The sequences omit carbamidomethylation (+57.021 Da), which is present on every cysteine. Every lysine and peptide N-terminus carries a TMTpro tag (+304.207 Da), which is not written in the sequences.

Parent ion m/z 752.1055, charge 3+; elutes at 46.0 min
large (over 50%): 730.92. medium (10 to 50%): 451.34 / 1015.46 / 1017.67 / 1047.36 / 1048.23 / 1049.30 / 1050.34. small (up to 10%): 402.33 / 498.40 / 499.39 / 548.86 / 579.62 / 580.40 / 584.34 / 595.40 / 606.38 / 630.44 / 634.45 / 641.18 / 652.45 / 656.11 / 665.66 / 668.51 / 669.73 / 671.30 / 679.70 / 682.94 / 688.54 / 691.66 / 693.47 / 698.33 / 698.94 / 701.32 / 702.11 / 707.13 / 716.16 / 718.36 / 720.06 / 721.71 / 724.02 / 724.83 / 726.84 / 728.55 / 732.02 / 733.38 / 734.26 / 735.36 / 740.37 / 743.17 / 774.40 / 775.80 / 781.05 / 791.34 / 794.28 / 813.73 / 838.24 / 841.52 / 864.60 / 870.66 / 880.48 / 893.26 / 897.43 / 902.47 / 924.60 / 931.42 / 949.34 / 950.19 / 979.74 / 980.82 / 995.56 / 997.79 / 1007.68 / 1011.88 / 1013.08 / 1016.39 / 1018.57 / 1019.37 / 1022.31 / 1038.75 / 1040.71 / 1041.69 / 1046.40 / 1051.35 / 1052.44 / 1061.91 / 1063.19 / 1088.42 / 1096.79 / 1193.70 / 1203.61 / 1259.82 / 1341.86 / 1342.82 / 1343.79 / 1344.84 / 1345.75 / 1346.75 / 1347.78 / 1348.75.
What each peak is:
y1: 451.34
y3: 997.79
y5^2: 630.44
b3: 606.38
b6^2: 498.40
b10^2: 902.47
y7-17^2: 743.17
Best match: TSLM(ox)NQYVNKK
How sure: 90%
Modified residues: oxidation on M4; Formula: C81[13C]21H171N19[15N]6O28S; Mass error: -1.2 ppm; Share of listed intensity explained: 9%; Backbone bonds with an ion: 4 of 10; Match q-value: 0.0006; Protein match: Ras-related protein Rab-7a (RAB7A, P51149); Species: Homo sapiens; Precursor neutral mass: 2253.295 Da

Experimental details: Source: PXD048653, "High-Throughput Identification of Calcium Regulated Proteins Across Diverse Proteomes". Organism: Homo sapiens. HEK293T lysate mixed with EGTA, CaCl2, MgCl2 or both, heated 42-62 °C, soluble fraction collected; reduced, alkylated, SP3 cleanup, LysC/trypsin digestion, TMTpro labelling, fractionation; Orbitrap Eclipse LC-MS/MS. Sample details: strain: HEK293T; material: cell lysate, soluble fraction after heating; treatment: thermal gradient 42-62 °C (PISA); fraction: 3. The proteins were cleaved with trypsin. The measurements used Orbitrap Eclipse as the mass spectrometer and CID for fragmentation. Fragment masses are of low resolution, good to about 0.5 m/z.